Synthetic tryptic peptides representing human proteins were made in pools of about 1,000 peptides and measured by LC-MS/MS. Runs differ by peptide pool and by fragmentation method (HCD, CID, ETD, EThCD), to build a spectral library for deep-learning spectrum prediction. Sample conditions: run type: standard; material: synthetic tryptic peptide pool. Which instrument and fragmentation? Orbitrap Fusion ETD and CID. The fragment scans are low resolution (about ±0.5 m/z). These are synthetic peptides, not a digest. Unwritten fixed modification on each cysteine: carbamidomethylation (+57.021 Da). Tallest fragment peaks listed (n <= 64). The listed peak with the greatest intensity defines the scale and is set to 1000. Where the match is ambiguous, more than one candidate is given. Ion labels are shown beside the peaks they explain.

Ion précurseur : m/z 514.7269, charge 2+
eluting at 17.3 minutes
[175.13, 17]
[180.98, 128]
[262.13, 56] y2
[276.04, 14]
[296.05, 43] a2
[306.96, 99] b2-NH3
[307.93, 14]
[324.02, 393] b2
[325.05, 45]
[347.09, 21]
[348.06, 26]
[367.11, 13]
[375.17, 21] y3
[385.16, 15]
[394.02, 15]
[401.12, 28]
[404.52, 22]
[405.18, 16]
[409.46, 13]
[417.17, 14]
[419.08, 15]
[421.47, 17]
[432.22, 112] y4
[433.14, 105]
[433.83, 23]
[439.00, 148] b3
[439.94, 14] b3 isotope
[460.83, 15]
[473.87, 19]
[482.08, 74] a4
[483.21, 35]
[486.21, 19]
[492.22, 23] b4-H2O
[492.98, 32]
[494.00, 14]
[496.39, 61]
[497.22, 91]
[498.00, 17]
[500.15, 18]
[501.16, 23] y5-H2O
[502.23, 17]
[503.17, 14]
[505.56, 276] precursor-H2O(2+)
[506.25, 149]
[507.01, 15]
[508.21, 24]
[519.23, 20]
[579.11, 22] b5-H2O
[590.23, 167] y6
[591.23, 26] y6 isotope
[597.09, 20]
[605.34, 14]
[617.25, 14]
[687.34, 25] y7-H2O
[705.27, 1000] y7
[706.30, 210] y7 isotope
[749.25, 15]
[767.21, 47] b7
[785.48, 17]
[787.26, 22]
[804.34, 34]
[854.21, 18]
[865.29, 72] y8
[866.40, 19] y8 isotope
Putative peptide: YCDASGLSR
Confidence in the match: very strong
PTMs: only the fixed ones | Chemical formula: C41H65N13O16S | Error: -0.0 ppm | Share of listed intensity explained: 69% | Observed mass: 1027.439 Da | Stretches of unproven order: A4-S5, S8-R9